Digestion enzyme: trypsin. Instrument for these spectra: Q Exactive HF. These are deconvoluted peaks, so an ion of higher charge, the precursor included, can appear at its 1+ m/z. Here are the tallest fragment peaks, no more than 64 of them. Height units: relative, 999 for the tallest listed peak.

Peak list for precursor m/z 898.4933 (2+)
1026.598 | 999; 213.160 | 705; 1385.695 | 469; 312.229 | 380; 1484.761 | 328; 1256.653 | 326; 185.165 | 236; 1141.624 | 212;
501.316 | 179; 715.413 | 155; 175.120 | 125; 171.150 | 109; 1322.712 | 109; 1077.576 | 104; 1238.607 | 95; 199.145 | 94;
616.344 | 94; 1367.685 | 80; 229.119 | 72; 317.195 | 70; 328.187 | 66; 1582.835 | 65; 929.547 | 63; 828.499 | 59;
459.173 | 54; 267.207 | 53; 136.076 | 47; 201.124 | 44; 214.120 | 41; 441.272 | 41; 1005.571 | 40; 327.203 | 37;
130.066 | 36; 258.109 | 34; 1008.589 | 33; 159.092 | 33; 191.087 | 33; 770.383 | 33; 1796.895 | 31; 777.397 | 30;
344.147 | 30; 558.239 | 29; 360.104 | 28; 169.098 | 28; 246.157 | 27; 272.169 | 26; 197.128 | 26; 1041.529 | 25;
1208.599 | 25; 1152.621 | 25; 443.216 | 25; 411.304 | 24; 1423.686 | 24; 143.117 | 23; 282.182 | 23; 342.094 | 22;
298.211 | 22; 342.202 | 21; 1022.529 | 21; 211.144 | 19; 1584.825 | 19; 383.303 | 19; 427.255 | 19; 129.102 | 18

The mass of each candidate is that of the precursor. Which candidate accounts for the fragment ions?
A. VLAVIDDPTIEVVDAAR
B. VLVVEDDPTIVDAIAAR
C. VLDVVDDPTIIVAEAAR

Answer: B

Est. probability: 99%
What each peak is: 175.120 (y(1)), 246.157 (y(2)), 317.195 (y(3)), 501.316 (y(5)), 616.344 (y(6)), 715.413 (y(7)), 828.499 (y(8)), 929.547 (y(9)), 1026.598 (y(10)), 1141.624 (y(11)), 1256.653 (y(12)), 1385.695 (y(13)), 1484.761 (y(14)), 213.160 (b(2)), 312.229 (b(3)), 1008.589 (y(10)-H2O), 1367.685 (y(13)-H2O), 185.165 (a(2)), 171.150 (internal-VV-CO), 199.145 (internal-VV), 201.124 (internal-VE-CO), 229.119 (internal-VE), 327.203 (internal-AIAA), 328.187 (internal-VVE), 342.094 (internal-EDD-H2O), 344.147 (internal-VED), 360.104 (internal-EDD), 441.272 (internal-LVVE), 443.216 (internal-VVED), 459.173 (internal-VEDD)